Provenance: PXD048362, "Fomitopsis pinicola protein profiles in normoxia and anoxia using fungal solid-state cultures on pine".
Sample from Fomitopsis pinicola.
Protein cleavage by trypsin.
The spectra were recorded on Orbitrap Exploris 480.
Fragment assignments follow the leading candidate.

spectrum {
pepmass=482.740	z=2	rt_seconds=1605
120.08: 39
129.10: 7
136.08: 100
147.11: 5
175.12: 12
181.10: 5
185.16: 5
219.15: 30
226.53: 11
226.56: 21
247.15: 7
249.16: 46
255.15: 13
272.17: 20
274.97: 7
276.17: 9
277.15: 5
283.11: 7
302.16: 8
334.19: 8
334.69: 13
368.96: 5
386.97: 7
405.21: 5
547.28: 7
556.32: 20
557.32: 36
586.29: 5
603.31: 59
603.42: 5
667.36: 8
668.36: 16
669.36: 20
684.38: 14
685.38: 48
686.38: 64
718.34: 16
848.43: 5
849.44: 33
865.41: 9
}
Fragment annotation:
y1 +R	175.12
y2 +T	276.17
y3 +E	405.21
y5 +PT	603.31
y5²⁺	302.16
y6 +D	718.34
y7 +F	865.41
b2 +VF	247.15
y5-NH3	586.29
a2	219.15
immonium F	120.08
Call: VFDPTETR, confident, 99%
Mods: none
Monoisotopic mass: 963.4662 Da
Share of listed intensity explained: 26%
Backbone bonds with an ion: 6 of 7
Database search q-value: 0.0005
Precursor neutral mass: 963.465 Da